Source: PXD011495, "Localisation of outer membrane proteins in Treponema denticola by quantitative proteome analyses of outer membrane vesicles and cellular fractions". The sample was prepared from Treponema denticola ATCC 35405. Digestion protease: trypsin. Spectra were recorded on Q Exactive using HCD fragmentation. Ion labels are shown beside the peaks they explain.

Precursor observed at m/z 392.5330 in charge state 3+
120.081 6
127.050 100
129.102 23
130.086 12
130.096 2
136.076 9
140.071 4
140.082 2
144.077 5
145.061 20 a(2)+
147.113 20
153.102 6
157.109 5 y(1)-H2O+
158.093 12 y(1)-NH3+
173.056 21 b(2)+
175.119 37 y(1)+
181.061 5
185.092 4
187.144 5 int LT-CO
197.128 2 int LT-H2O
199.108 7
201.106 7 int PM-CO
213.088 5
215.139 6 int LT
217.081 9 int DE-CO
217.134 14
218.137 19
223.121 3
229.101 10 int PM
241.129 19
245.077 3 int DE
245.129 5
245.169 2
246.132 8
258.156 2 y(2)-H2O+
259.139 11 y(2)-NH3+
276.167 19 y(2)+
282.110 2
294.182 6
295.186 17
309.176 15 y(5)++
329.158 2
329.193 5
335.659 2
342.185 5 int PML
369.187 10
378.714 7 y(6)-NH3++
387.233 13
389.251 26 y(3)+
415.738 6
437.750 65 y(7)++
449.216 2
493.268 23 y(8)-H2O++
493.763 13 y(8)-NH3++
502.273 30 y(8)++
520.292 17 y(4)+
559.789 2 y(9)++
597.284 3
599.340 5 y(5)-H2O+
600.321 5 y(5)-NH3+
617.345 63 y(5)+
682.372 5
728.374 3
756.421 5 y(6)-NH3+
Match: GDETRPMLTR (prob. 99%)
Mods: none; Chemical formula: C47H82N16O17S; Monoisotopic mass: 1174.5765 Da; Bond coverage: 8 of 9; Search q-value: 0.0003; Measured neutral mass: 1174.577 Da